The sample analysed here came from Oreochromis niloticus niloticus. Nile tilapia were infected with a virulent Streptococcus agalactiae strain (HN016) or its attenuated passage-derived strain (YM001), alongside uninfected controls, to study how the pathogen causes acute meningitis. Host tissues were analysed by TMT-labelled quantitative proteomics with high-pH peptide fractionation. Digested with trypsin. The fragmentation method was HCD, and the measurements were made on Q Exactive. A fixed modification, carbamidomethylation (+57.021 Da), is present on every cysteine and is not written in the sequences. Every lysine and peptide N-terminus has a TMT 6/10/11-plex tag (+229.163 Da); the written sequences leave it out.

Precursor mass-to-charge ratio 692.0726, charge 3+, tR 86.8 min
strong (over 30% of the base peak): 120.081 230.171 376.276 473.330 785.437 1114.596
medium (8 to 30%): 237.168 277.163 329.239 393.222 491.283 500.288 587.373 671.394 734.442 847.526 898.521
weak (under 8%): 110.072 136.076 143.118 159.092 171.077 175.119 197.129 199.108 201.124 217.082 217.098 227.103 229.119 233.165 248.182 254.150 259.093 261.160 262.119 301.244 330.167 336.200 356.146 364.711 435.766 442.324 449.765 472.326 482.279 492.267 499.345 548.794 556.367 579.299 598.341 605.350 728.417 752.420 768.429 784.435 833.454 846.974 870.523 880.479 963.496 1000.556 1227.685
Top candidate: VLGGDGGITDILFNPK [0.99]
From protein: Perforin 1.3 (prf1.3, I3JS64)
Residues: 291-306
Taxon: Oreochromis niloticus
Peaks accounted for:
Imm-F: 120.081
int(DI-CO): 201.124
int(TD): 217.082
int(DI): 229.119
tag ion: 230.171
int(LF-CO): 233.165
y2++: 237.168
int(LF): 261.160
int(FN): 262.119
a1: 301.244
b1: 329.239
int(ITD): 330.167
y1: 376.276
b2: 442.324
y2: 473.330
b3: 499.345
b4: 556.367
y3: 587.373
b5: 671.394
b6: 728.417
y4: 734.442
b7: 785.437
y5: 847.526
a8: 870.523
b8: 898.521
b10: 1114.596
b11: 1227.685